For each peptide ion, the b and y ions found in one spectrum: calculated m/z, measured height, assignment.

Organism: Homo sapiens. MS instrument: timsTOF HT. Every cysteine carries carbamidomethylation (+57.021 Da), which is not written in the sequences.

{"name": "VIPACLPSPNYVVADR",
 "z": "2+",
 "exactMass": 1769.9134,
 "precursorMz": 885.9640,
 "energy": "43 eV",
 "mzs": [1117.564, 541.280, 836.426, 361.183, 460.251, 381.250, 933.479, 310.213, 1390.678, 654.364, 1461.715, 1230.648, 722.383, 838.449, 213.160, 1558.768, 1020.511],
 "intensities": [100, 88, 49, 45, 40, 37, 36, 35, 33, 30, 29, 28, 27, 26, 26, 24, 18],
 "assignment": ["y10", "b5", "y7", "y3", "y4", "b4", "y8", "b3", "y12", "b6", "y13", "y11", "y6", "b8", "b2", "y14", "y9"]}

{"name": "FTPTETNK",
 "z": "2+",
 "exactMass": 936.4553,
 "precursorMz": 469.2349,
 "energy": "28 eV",
 "mzs": [689.346, 362.203, 346.176, 592.294, 249.123, 491.246, 261.156, 790.394],
 "intensities": [100, 53, 46, 31, 26, 23, 22, 19],
 "assignment": ["y6", "y3", "b3", "y5", "b2", "y4", "y2", "y7"]}

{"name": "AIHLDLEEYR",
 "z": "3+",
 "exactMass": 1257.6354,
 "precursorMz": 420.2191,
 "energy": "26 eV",
 "mzs": [550.298, 322.187, 467.225, 596.267, 792.425, 435.271, 338.182, 937.463, 709.352, 663.382],
 "intensities": [100, 48, 47, 42, 40, 38, 33, 28, 23, 23],
 "assignment": ["b5", "b3", "y3", "y4", "b7", "b4", "y2", "y7", "y5", "b6"]}

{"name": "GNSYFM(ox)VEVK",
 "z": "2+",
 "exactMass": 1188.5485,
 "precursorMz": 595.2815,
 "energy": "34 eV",
 "mzs": [768.396, 931.459, 474.292, 375.224, 259.104, 621.328, 1018.491],
 "intensities": [100, 69, 53, 46, 43, 39, 26],
 "assignment": ["y6", "y7", "y4", "y3", "b3", "y5", "y8"]}

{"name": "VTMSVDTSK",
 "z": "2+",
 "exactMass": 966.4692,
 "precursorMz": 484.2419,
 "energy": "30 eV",
 "mzs": [767.360, 234.145, 636.320, 335.193, 868.408, 450.219, 549.288],
 "intensities": [100, 62, 60, 57, 57, 22, 18],
 "assignment": ["y7", "y2", "y6", "y3", "y8", "y4", "y5"]}